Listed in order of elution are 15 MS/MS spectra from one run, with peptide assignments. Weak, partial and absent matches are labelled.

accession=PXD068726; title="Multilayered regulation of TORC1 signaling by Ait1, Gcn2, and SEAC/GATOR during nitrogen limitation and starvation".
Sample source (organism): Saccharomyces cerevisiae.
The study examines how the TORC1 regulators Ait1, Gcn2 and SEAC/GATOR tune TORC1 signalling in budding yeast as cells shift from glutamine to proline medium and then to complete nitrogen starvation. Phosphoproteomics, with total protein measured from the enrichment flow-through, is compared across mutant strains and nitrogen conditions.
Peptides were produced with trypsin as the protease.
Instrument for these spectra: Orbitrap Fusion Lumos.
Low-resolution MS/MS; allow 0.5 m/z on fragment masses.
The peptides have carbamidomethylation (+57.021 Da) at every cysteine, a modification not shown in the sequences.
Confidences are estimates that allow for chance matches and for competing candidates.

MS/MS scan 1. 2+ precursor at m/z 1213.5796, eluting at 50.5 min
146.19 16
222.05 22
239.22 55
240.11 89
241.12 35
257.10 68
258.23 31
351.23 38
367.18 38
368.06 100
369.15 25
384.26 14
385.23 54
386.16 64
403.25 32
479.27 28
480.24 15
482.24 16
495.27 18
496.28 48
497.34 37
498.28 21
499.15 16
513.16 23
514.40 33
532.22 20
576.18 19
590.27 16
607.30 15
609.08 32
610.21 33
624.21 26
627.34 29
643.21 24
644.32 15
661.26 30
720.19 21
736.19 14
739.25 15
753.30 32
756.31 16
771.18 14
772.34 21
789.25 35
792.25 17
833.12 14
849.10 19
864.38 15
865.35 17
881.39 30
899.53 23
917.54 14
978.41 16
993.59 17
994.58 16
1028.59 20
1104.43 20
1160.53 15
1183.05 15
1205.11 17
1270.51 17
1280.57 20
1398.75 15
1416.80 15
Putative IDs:
  QQQQQEQLQQNQQQEEQQK: high
Backbone bonds with an ion: 7 of 18
From protein: Coenzyme A biosynthesis protein 3 (CAB3, P36076)
Position in protein: 147-165
Organism: Saccharomyces cerevisiae
Annotated peaks:
mz,ion
368.06,b3-NH3+
240.11,b2-NH3+
257.10,b2+
386.16,y3-NH3+
385.23,b3+ or y3-H2O+
496.28,b4-NH3+
367.18,b3-H2O+
789.25,y6+
753.30,b6-NH3+
403.25,y3+
881.39,b7-NH3+
661.26,y5+
624.21,b5-NH3+
369.15,b3-NH3+ isotope
643.21,y5-H2O+
513.16,b4+
772.34,y6-NH3+
532.22,y4+
495.27,b4-H2O+
993.59,b8-H2O+
1270.51,y10-NH3+
917.54,y7+

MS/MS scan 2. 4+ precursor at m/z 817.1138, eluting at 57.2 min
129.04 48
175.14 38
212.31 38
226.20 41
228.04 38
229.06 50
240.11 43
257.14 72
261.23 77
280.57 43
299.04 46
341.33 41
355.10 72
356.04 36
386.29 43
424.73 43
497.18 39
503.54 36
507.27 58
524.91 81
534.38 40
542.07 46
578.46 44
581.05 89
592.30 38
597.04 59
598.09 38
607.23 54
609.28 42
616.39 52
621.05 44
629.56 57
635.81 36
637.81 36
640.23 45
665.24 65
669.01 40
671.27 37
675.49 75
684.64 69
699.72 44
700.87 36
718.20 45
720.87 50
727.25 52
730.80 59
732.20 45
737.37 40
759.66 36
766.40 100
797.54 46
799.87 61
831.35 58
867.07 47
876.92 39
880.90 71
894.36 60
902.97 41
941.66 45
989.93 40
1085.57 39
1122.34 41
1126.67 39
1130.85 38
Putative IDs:
  ARS[Phospho]PLHSNSNNTNNNGANNSNLQTSGMENK: medium
  ARSPLHSNS[Phospho]NNTNNNGANNSNLQTSGMENK: very low
  ARSPLHS[Phospho]NSNNTNNNGANNSNLQTSGMENK: very low
  ARSPLHSNSNNTNNNGANNS[Phospho]NLQTSGMENK: very low
Positional isomers that this scan does not fully resolve.
From protein: Fork head protein homolog 2 (FKH2, P41813)
Position in protein: 706-735
Organism: Saccharomyces cerevisiae
Annotated peaks (first sequence):
mz,ion
766.40,y7+
261.23,y2+
665.24,y6+
894.36,y8+
578.46,y5+
737.37,b13++
228.04,b2+

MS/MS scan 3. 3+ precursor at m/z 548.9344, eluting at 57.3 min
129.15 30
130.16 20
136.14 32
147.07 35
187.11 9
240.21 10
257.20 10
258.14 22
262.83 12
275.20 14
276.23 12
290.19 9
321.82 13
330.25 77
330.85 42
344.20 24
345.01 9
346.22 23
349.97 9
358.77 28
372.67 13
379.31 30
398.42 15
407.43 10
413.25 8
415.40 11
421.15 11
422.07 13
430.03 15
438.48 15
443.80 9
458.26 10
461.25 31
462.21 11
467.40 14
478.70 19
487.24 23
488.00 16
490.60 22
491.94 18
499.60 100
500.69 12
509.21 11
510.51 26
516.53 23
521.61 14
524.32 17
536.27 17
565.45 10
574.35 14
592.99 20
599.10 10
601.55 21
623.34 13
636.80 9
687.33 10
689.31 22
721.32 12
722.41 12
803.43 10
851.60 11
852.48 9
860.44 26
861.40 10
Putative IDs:
  RKIS[Phospho]GYGNDLDAQK: high
Backbone bonds with an ion: 8 of 13
From protein: Eisosome protein 1 (EIS1, Q05050)
Position in protein: 581-594
Organism: Saccharomyces cerevisiae
Annotated peaks:
mz,ion
147.07,y1+
136.14,imm Y
461.25,y4+
129.15,a1+ or y1-H2O+
860.44,y8+
344.20,b6-H3PO4++
487.24,b9-H3PO4++
346.22,y3+
516.53,precursor-H3PO4+++
258.14,y2-NH3+
689.31,y6+
601.55,b11-H3PO4++
592.99,b10++
478.70,b8++
524.32,b5-H3PO4+
536.27,b9++
275.20,y2+
574.35,y5+
262.83,b5-H3PO4++
462.21,y4+ isotope
803.43,y7+
861.40,y8+ isotope
257.20,a2+ or y2-H2O+
636.80,b12-H3PO4++

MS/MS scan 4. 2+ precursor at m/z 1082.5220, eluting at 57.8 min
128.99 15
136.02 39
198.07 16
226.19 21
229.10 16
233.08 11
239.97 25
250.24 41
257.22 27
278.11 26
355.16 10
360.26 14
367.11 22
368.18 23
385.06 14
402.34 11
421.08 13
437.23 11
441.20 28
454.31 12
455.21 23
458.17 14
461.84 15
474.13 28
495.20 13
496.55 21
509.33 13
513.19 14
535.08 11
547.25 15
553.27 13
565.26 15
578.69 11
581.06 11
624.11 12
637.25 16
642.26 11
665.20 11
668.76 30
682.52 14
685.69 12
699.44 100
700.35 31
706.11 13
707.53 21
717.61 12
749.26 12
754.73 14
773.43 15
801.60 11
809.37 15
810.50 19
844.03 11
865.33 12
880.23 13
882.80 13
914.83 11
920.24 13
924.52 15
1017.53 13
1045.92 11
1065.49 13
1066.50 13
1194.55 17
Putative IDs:
  NYYQQQQQQQQPQNNVK: fairly high
Backbone bonds with an ion: 5 of 16
From protein: Regulatory protein SWI4 (SWI4, P25302)
Position in protein: 713-729
Organism: Saccharomyces cerevisiae
Annotated peaks:
mz,ion
699.44,y6+
250.24,a2+
136.02,imm Y
700.35,y6+ isotope
441.20,b3+
474.13,y4+
278.11,b2+
810.50,y7-NH3+
1194.55,y10-NH3+
809.37,y7-H2O+
360.26,y3+

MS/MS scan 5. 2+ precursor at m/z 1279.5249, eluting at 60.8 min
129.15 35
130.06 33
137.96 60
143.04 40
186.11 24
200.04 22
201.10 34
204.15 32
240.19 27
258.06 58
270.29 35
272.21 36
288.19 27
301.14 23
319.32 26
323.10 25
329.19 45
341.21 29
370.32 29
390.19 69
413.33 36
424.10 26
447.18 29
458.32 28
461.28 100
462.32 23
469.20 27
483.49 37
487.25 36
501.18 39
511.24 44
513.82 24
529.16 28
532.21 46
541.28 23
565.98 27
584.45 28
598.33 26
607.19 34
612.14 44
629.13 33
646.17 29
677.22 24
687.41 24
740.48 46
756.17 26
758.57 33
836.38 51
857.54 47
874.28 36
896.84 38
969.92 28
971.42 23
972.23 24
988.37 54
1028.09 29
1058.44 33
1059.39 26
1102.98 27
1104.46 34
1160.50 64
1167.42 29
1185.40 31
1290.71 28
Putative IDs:
  AAEAGETGAATS[Phospho]ATEGDNNNNAAAGDK: low
  AAEAGETGAAT[Phospho]SATEGDNNNNAAAGDK: very low
  AAEAGETGAATSAT[Phospho]EGDNNNNAAAGDK: very low
Positional isomers that this scan does not fully resolve.
From protein: ATP-dependent RNA helicase SUB2 (SUB2, A6ZXP4)
Position in protein: 26-52
Organism: Saccharomyces cerevisiae
Annotated peaks (first sequence):
mz,ion
461.28,y5+
390.19,y4+
1160.50,y12+
988.37,y10+
532.21,y6+
511.24,b6-H2O+
612.14,b7-H2O+
143.04,b2+
501.18,a6+
874.28,y9+
272.21,b3+
129.15,y1-H2O+
646.17,y7+
529.16,b6+
319.32,y3+
687.41,b8+
301.14,y3-H2O+
462.32,y5+ isotope
971.42,y10-NH3+

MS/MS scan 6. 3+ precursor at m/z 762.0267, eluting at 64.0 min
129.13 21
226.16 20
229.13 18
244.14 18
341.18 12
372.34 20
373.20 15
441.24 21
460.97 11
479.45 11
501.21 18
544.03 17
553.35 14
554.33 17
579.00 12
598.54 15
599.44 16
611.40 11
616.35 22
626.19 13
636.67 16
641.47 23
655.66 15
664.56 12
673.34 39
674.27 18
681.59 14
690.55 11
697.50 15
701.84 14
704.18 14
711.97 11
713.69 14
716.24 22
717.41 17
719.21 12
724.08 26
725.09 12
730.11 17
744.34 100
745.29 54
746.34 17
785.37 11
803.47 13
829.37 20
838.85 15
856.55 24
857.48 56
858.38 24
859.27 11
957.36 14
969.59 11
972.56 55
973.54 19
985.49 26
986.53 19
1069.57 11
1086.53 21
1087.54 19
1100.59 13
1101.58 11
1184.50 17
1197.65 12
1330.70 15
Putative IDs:
  RTAGDDGALDQTENTSIS[Phospho]PKK: high
Backbone bonds with an ion: 10 of 20
From protein: Suppressor of mar1-1 protein (SUM1, P46676)
Position in protein: 721-741
Organism: Saccharomyces cerevisiae
Annotated peaks:
mz,ion
744.34,b8+
857.48,b9+
972.56,b10+
745.29,b8+ isotope
673.34,b7+
985.49,y9-H3PO4+
856.55,y8-H3PO4+
858.38,b9+ isotope
641.47,y6-H3PO4+
616.35,b6+
441.24,y4-H3PO4+
129.13,a1+ or y1-H2O+
372.34,y3+
986.53,y9-H3PO4+ isotope
973.54,b10+ isotope
501.21,b5+
674.27,b7+ isotope
544.03,y10-H3PO4++
554.33,y5-H3PO4+
1330.70,b13+
1100.59,b11+
969.59,y18-H2O++
1069.57,b20++

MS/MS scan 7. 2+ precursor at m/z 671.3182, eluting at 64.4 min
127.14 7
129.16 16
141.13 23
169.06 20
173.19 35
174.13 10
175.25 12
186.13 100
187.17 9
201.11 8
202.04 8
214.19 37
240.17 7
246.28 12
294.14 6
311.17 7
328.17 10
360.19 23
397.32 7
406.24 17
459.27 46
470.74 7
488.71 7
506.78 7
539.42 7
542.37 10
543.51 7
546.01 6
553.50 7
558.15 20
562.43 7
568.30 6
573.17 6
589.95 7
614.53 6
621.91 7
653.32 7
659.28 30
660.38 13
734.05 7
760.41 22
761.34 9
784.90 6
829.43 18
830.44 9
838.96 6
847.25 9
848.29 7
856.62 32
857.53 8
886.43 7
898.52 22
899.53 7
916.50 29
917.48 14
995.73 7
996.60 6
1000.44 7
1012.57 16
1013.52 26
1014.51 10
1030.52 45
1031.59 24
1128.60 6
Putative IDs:
  NVNS[Phospho]STTVVNAR: medium
  NVNSS[Phospho]TTVVNAR: very low
Positional isomers that this scan does not fully resolve.
From protein: Ras-like protein 2 (RAS2, P01120)
Position in protein: 221-232
Organism: Saccharomyces cerevisiae
Annotated peaks (first sequence):
mz,ion
186.13,a2+
459.27,y4+
1030.52,y10-H3PO4+
214.19,b2+
659.28,y6+
916.50,y9-H3PO4+
1031.59,y10-H3PO4+ isotope
360.19,y3+
760.41,y7+
558.15,y5+
829.43,y8-H2O+
917.48,y9-H3PO4+ isotope
660.38,y6+ isotope
175.25,y1+
246.28,y2+
328.17,b3+
847.25,y8+
761.34,y7+ isotope
830.44,y8-H2O+ isotope
311.17,b3-NH3+
397.32,b4-H3PO4+
614.53,y11++
1128.60,y10+

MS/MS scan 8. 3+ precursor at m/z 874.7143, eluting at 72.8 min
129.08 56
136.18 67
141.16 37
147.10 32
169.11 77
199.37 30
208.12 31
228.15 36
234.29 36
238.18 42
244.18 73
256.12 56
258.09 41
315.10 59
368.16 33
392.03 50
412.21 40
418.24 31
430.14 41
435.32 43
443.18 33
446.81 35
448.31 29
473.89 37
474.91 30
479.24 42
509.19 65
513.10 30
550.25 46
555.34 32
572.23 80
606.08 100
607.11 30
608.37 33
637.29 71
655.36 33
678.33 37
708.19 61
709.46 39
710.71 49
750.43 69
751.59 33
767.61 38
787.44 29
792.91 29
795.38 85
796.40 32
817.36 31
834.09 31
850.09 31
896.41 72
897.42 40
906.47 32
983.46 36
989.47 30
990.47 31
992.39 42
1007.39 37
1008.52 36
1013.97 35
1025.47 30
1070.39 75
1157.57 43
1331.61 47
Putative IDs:
  NEAQESS[Phospho]PSLPASSSSSTSASASASSK: medium
  NEAQES[Phospho]SPSLPASSSSSTSASASASSK: very low
  NEAQESSPS[Phospho]LPASSSSSTSASASASSK: very low
Positional isomers that this scan does not fully resolve.
From protein: Transcriptional regulatory protein DOT6 (DOT6, P40059)
Position in protein: 40-66
Organism: Saccharomyces cerevisiae
Annotated peaks (first sequence):
mz,ion
795.38,y9+
572.23,b5+
1070.39,y12+
896.41,y10+
637.29,y7+
750.43,y17++
708.19,y8+
315.10,b3+
129.08,y1-H2O+
1331.61,y15+
550.25,y6+
1157.57,y13+
479.24,y5+
897.42,y10+ isotope
983.46,y11+
443.18,b4+
796.40,y9+ isotope
147.10,y1+
513.10,b10-H3PO4++
1025.47,b10-H3PO4+

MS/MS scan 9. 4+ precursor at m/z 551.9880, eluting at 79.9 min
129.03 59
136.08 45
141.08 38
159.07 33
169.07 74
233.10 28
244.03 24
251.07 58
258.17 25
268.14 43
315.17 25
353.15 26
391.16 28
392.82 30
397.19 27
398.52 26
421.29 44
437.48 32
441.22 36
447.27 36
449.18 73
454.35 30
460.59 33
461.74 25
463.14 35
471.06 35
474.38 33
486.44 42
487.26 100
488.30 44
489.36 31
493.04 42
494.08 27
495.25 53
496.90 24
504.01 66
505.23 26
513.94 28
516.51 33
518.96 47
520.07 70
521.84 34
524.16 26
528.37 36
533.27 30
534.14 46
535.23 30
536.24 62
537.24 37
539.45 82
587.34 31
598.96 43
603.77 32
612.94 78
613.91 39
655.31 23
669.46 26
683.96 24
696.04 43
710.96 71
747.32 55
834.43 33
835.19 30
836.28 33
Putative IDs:
  DDDTNHHIEFITACSNCR: high
Backbone bonds with an ion: 7 of 17
From protein: Ubiquitin-activating enzyme E1 1 (UBA1, P22515)
Position in protein: 824-841
Organism: Saccharomyces cerevisiae
Annotated peaks:
mz,ion
539.45,b9++
612.94,b10++
449.18,y3+
536.24,y4+
696.04,y5+
447.27,b4+
533.27,a5+
669.46,b11++

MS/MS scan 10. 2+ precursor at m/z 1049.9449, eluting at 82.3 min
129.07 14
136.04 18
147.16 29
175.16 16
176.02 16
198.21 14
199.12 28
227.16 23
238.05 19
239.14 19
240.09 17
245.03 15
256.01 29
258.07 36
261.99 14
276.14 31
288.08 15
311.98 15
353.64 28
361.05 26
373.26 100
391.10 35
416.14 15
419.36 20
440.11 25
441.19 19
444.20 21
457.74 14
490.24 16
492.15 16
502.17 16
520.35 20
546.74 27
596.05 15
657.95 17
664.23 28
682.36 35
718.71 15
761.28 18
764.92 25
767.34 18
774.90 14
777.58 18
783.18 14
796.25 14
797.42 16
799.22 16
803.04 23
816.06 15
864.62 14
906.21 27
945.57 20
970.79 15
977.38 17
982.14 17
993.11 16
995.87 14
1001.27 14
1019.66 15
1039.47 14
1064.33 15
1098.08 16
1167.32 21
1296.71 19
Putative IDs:
  GES[Phospho]YQSAEQEIDHTAPEK: low
  GESYQS[Phospho]AEQEIDHTAPEK: low
Positional isomers that this scan does not fully resolve.
From protein: Uncharacterized protein YLR257W (YLR257W, Q06146)
Position in protein: 195-212
Organism: Saccharomyces cerevisiae
Annotated peaks (first sequence):
mz,ion
373.26,y3+
258.07,y2-H2O+
682.36,y6+
276.14,y2+
256.01,b3-H3PO4+
147.16,y1+
664.23,y6-H2O+
803.04,b7+
444.20,y4+
520.35,y9++
1296.71,y11+
136.04,imm Y
797.42,y7+
1001.27,precursor-H3PO4++
129.07,y1-H2O+
1039.47,y9+

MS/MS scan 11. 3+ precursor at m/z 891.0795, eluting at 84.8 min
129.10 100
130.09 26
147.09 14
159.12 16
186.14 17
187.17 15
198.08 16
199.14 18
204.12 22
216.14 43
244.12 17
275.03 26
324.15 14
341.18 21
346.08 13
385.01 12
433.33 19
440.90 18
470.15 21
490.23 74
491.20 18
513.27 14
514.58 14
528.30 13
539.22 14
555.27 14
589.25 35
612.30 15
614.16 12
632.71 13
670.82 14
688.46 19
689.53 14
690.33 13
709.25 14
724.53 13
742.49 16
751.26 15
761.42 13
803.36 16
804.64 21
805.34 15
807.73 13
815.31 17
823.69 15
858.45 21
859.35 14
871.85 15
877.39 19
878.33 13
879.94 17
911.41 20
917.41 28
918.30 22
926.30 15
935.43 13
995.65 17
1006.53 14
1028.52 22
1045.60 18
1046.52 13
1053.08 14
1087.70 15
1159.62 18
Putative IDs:
  SKS[Phospho]NANASWKDDELQNDVVGSAAGK: fairly high
  SKSNANAS[Phospho]WKDDELQNDVVGSAAGK: very low
Positional isomers that this scan does not fully resolve.
Backbone bonds with an ion: 13 of 24
From protein: Actin cytoskeleton-regulatory complex protein SLA1 (SLA1, P32790)
Position in protein: 447-471
Organism: Saccharomyces cerevisiae
Annotated peaks (first sequence):
mz,ion
129.10,y1-H2O+
490.23,y6+
216.14,b2+
589.25,y7+
917.41,y10+
275.03,y3+
1028.52,y11-NH3+
204.12,y2+
470.15,b5-H3PO4+
858.45,precursor-H3PO4+++
688.46,y8+
433.33,y5+
1045.60,y11+
491.20,y6+ isotope
199.14,b2-NH3+
995.65,y19++
186.14,y2-H2O+
159.12,imm W
803.36,y9+
198.08,b2-H2O+
823.69,y16++ or b23+++
147.09,y1+
1046.52,y11+ isotope
346.08,y4+

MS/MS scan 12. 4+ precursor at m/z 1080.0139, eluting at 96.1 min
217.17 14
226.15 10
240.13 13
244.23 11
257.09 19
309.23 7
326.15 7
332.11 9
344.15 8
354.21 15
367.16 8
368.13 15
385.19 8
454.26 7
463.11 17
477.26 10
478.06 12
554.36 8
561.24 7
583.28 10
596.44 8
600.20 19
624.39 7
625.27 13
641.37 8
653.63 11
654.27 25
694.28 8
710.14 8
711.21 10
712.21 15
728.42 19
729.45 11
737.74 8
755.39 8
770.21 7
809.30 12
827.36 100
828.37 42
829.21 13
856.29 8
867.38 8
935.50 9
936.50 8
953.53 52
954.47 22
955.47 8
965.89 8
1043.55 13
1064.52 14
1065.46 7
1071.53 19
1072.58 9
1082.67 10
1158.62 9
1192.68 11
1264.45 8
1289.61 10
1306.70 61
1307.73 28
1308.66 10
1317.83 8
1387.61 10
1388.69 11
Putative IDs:
  SRFSFSDPFSNDSPLSQQQSQQQQQQPQQPQQHSTQK: fairly high
Backbone bonds with an ion: 15 of 36
From protein: Protein WHI3 (WHI3, P34761)
Position in protein: 231-267
Organism: Saccharomyces cerevisiae
Annotated peaks:
mz,ion
827.36,b7+
1306.70,y11+
953.53,y8+
828.37,b7+ isotope
1307.73,y11+ isotope
954.47,y8+ isotope
600.20,y5+
257.09,y2-H2O+
728.42,y6+
1071.53,b9+
463.11,y4+
712.21,b6+
1064.52,y9-NH3+
625.27,b5+
1043.55,a9+
478.06,b4+
809.30,b7-H2O+
244.23,b2+
729.45,y6+ isotope
583.28,y5-NH3+
226.15,b2-H2O+
1289.61,y11-NH3+
477.26,y8++
1387.61,b12+
935.50,y8-H2O+
1158.62,b10+
1072.58,b9+ isotope
694.28,b6-H2O+ or b12++
856.29,y7+
737.74,b13++
1065.46,y9-NH3+ isotope

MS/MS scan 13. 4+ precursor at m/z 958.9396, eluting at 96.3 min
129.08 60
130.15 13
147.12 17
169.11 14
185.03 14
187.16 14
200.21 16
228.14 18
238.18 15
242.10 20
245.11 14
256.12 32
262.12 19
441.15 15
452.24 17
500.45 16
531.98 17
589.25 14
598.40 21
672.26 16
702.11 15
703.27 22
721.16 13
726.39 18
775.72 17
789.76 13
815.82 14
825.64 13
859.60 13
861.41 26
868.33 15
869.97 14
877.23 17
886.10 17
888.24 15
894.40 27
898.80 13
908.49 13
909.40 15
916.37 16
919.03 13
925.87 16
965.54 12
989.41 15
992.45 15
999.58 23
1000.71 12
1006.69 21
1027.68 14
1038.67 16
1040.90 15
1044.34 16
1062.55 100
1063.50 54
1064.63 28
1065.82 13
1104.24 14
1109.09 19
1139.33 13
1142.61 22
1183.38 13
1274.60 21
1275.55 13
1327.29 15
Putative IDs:
  VSSAFNITDENSGESGGKGEIKSPS[Phospho]PDPASLSSESER: medium
  VSSAFNITDENSGESGGKGEIKS[Phospho]PSPDPASLSSESER: very low
Positional isomers that this scan does not fully resolve.
From protein: Intermembrane lipid transfer protein VPS13 (VPS13, Q07878)
Position in protein: 1340-1376
Organism: Saccharomyces cerevisiae
Annotated peaks (first sequence):
mz,ion
1062.55,y10+
1063.50,y10+ isotope
256.12,b3-H2O+
894.40,y8+
1274.60,y12+
531.98,y10++
886.10,y26+++ or b26+++
1040.90,b21++
187.16,b2+
169.11,b2-H2O+
1275.55,y12+ isotope
965.54,y9+

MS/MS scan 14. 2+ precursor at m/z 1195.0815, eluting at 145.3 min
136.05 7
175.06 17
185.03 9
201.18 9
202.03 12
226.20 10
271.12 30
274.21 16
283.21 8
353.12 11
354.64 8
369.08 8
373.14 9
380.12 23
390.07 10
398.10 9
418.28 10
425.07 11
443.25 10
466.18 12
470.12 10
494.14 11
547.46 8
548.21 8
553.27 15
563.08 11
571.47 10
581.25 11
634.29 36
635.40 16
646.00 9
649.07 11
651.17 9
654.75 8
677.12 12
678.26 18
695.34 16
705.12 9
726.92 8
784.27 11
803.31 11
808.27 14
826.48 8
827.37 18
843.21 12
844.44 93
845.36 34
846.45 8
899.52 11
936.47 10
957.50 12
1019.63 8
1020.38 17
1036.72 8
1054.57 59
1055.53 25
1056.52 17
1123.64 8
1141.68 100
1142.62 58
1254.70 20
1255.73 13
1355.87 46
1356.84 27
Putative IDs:
  SNS[Phospho]FYNLQTISPIPISGSEVR: fairly high
  S[Phospho]NSFYNLQTISPIPISGSEVR: very low
Positional isomers that this scan does not fully resolve.
Backbone bonds with an ion: 12 of 20
From protein: Protein MLF3 (MLF3, P32047)
Position in protein: 46-66
Organism: Saccharomyces cerevisiae
Annotated peaks (first sequence):
mz,ion
1141.68,y11+
844.44,y8+
1054.57,y10+
1142.62,y11+ isotope
1355.87,y13+
634.29,y6+
845.36,y8+ isotope
271.12,b3-H3PO4+
1356.84,y13+ isotope
1055.53,y10+ isotope
1254.70,y12+
175.06,y1+
695.34,b6-H3PO4+
274.21,y2+
635.40,y6+ isotope
808.27,b7-H3PO4+
1255.73,y12+ isotope
202.03,b2+
957.50,y9+
581.25,b5-H3PO4+
571.47,y11++
418.28,b4-H3PO4+
936.47,b8-H3PO4+
185.03,b2-NH3+
651.17,a5+
369.08,b3+
1123.64,y11-H2O+
826.48,y8-H2O+
547.46,y5+
1036.72,y10-H2O+
136.05,imm Y

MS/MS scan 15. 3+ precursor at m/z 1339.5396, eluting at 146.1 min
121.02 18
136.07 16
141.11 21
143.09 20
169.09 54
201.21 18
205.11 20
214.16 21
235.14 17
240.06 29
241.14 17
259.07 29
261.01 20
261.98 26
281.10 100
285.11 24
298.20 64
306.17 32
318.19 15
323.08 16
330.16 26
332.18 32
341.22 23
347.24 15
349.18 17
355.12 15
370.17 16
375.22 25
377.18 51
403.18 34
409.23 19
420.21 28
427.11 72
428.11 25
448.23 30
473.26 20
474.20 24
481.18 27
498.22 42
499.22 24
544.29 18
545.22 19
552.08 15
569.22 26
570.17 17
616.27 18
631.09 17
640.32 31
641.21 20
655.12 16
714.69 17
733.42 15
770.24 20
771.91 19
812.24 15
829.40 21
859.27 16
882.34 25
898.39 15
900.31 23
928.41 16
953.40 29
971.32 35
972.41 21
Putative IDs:
  YAAAAPAATS[Phospho]AASGDAAPAEEAAAEEEEESDDDM[Oxidation]GFGLFD: very low
  YAAAAPAATSAASGDAAPAEEAAAEEEEES[Phospho]DDDM[Oxidation]GFGLFD: very low
  YAAAAPAAT[Phospho]SAASGDAAPAEEAAAEEEEESDDDM[Oxidation]GFGLFD: very low
  YAAAAPAATSAAS[Phospho]GDAAPAEEAAAEEEEESDDDM[Oxidation]GFGLFD: very low
Positional isomers that this scan does not fully resolve.
Annotated peaks (first sequence):
mz,ion
281.10,y2+
377.18,b4+
306.17,b3+
448.23,b5+
545.22,b6+
616.27,b7+
235.14,b2+
655.12,y6+
136.07,imm Y
928.41,b11-H3PO4+
898.39,b20++